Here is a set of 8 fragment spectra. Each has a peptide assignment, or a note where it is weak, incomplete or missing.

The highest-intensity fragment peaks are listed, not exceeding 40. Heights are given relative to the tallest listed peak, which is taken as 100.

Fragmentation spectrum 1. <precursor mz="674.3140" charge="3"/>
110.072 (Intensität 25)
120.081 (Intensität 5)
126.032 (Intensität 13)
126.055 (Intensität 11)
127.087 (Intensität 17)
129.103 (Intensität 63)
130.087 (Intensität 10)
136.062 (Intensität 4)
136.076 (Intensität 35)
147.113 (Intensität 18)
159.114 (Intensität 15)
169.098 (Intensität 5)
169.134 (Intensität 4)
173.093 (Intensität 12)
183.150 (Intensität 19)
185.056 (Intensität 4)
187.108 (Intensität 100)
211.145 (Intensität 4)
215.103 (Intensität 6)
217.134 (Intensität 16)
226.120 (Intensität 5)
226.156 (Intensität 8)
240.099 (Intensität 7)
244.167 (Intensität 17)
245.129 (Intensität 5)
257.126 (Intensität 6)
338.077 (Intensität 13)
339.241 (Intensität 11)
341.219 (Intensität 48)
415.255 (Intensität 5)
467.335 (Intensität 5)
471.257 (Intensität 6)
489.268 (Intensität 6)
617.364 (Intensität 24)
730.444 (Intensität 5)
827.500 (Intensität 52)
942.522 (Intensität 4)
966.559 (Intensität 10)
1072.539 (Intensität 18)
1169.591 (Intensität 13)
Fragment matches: y1 (147.113) | y4 (489.268) | y5 (617.364) | y6 (730.444) | y7 (827.500) | y8 (942.522) | b2 (226.156) | y1-H2O (129.103) | y1-NH3 (130.087) | y4-H2O (471.257) | PIK internal (339.241) | immonium F (120.081) | immonium Y (136.076)
Best match: KPFSSDSSY(ph)DPIKENVK - 25% / KPFS(ph)SDSSYDPIKENVK - 15% / KPFSSDS(ph)SYDPIKENVK - 15% / KPFSSDSS(ph)YDPIKENVK - 15%
Positional isomers that this scan does not fully resolve.
Measured neutral mass: 2019.920 Da

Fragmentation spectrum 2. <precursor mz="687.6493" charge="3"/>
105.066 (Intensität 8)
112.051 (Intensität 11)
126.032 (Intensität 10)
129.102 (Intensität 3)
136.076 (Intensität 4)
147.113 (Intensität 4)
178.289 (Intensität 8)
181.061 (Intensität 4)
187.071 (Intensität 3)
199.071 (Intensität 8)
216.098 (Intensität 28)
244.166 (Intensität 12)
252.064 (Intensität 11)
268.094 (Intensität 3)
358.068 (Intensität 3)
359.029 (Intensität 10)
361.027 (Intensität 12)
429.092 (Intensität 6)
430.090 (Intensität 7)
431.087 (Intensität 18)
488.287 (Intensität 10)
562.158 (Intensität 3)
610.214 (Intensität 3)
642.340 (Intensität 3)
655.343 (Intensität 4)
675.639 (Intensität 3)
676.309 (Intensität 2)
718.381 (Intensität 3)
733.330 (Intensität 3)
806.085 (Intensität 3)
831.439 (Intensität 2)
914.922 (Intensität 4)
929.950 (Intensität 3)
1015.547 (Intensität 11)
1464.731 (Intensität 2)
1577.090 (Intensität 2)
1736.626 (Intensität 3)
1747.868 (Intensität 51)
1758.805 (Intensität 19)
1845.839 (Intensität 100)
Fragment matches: y1 (147.113) | y2 (244.166) | y4 (488.287) | y6 (718.381) | y9 (1015.547) | y15 (1758.805) | y16 (1845.839) | b2 (216.098) | y1-H2O (129.102) | y16-H3PO4 (1747.868) | b2-NH3 (199.071) | b7-NH3 (733.330)
Best match: SQSSGFRES(ph)PSLTEPFPK - 75% / SQSS(ph)GFRESPSLTEPFPK - 10%
Positional isomers that this scan does not fully resolve.
Measured neutral mass: 2059.926 Da

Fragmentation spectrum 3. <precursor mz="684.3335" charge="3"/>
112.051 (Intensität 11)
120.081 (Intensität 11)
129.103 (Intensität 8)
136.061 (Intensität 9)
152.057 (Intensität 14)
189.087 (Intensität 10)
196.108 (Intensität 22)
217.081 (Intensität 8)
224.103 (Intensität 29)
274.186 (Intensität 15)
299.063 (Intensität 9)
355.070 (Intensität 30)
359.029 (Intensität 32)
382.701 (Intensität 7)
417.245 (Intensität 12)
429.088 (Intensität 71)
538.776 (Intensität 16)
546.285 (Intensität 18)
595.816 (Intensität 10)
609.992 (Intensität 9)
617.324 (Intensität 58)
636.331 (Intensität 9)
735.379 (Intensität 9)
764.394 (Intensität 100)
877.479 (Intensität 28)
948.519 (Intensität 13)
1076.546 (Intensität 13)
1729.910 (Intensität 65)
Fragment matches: y4 (417.245) | y5 (546.285) | y6 (617.324) | y7 (764.394) | y7^2 (382.701) | y8 (877.479) | y9 (948.519) | y17 (1729.910) | y1-H2O (129.103) | b3-H3PO4 (224.103) | b12-H3PO4 (1076.546) | b12-H3PO4^2 (538.776) | immonium F (120.081)
Best match: GS(ph)PPIADKDAAALFAEAQAK - 90%
Mass error: +0.7 ppm | Backbone bonds with an ion: 7 of 19 | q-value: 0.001 | Measured neutral mass: 2049.979 Da

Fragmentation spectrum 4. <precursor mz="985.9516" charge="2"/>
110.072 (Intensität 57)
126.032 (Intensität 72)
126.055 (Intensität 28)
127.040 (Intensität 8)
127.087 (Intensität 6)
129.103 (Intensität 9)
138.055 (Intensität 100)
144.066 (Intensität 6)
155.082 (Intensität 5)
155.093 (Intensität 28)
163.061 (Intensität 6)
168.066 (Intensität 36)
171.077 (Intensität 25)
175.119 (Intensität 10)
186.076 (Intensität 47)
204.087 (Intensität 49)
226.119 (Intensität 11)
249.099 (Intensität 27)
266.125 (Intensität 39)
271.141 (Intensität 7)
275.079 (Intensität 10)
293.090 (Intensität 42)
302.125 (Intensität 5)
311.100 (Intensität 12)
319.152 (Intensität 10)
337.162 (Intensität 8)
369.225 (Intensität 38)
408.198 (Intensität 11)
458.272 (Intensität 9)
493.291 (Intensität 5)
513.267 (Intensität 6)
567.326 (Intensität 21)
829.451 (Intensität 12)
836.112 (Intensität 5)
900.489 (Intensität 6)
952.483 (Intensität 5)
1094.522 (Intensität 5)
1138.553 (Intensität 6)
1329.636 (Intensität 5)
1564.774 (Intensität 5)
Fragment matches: y1 (175.119) | y3 (369.225) | y5 (567.326) | b2 (266.125) | b3 (337.162) | b4 (408.198) | y9-H3PO4 (952.483) | y11-H3PO4 (1138.553) | b2-NH3 (249.099) | b3-H2O (319.152) | QAA internal (271.141) | immonium H (110.072)
Best match: HQAAIVDADQSTS(ph)PTPPR - 60% / HQAAIVDADQS(ph)TSPTPPR - 15% / HQAAIVDADQST(ph)SPTPPR - 10%
Positional isomers that this scan does not fully resolve.
Measured neutral mass: 1969.889 Da

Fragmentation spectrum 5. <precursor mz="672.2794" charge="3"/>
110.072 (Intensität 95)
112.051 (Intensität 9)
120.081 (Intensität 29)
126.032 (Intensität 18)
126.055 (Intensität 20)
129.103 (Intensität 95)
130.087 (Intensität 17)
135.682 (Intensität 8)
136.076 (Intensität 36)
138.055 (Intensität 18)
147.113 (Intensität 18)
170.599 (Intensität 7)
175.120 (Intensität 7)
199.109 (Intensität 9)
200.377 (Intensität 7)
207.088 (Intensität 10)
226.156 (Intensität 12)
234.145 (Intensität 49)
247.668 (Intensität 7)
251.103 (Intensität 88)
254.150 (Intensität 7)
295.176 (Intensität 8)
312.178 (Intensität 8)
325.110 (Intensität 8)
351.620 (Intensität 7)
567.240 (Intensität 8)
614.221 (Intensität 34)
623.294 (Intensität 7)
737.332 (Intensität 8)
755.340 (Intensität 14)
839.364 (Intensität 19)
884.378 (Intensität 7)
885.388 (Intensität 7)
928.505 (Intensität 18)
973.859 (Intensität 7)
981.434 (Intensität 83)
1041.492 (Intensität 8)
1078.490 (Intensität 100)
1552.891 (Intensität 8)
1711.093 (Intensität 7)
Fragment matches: y1 (147.113) | y2 (234.145) | y7 (755.340) | y8 (884.378) | y9 (981.434) | y10 (1078.490) | y1-H2O (129.103) | y1-NH3 (130.087) | y7-H2O (737.332) | b5-H3PO4 (614.221) | b7-H3PO4 (839.364) | a2 (251.103) | PK internal (226.156) | PPEGGE internal (567.240) | immonium H (110.072) | immonium F (120.081) | immonium Y (136.076) | y8+i (885.388)
Best match: DYEHS(ph)PKPPEGGEMFSK - 90%
Mass error: -0.8 ppm | Backbone bonds with an ion: 6 of 16 | Measured neutral mass: 2013.816 Da

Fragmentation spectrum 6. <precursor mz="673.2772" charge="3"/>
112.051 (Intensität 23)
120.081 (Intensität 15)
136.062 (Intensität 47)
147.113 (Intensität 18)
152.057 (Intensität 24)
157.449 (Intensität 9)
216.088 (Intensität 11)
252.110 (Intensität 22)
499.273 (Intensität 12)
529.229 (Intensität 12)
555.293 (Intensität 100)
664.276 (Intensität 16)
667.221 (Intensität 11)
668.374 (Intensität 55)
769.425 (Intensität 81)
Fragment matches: y1 (147.113) | y5 (555.293) | y6 (668.374) | y7 (769.425) | b2 (252.110) | b6-H3PO4 (664.276) | b11-NH3^2 (667.221) | immonium F (120.081)
Best match: NHIDS(ph)DEDDQTIGGFFK - 90%
Mass error: -0.2 ppm | Backbone bonds with an ion: 5 of 16 | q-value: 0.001 | Measured neutral mass: 2016.810 Da

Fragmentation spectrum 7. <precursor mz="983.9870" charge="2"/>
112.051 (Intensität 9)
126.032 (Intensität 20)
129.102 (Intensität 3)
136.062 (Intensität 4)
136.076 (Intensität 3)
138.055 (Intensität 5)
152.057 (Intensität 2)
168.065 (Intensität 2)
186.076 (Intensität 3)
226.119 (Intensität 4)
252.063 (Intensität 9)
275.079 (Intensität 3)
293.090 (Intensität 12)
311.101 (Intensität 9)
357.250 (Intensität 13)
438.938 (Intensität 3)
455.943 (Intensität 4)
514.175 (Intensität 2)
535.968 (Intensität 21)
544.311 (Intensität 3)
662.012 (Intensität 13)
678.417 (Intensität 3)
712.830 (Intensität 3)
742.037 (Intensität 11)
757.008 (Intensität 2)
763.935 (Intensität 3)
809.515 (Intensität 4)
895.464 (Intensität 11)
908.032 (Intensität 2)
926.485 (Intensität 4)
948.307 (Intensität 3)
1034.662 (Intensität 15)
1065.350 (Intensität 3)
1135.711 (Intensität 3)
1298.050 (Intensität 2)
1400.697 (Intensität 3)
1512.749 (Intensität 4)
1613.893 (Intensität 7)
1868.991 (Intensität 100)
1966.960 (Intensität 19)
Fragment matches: y3 (357.250) | y7 (809.515) | y9 (1034.662) | y10 (1135.711) | y13^2 (763.935) | y14 (1613.893) | y1-H2O (129.102) | b13-H3PO4 (1512.749) | p (1966.960) | immonium Y (136.076)
Best match: S(ph)WSNNYTPKPIELPIK - 90%
Mass error: -0.3 ppm | Backbone bonds with an ion: 6 of 15 | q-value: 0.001 | Measured neutral mass: 1965.959 Da

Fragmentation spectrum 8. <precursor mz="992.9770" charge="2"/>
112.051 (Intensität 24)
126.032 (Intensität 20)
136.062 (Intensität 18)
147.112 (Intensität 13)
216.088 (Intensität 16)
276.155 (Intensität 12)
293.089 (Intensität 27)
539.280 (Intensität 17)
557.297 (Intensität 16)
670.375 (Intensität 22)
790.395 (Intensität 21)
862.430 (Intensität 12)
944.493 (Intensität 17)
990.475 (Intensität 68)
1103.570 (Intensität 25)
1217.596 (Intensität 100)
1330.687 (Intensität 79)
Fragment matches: y1 (147.112) | y2 (276.155) | y7 (790.395) | y9 (990.475) | y10 (1103.570) | y11 (1217.596) | y12 (1330.687) | b6-H3PO4 (557.297) | b7-H3PO4 (670.375)
Best match: SLSS(ph)SLLNLEASNAELEK - 30% / S(ph)LSSSLLNLEASNAELEK - 25% / SLS(ph)SSLLNLEASNAELEK - 20% / SLSSS(ph)LLNLEASNAELEK - 15%
Positional isomers that this scan does not fully resolve.
Measured neutral mass: 1983.939 Da

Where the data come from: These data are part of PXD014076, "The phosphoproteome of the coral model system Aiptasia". The specimen is from Exaiptasia diaphana. The protease used was trypsin. Charge deconvolution was applied to those fragments whose charge was readable.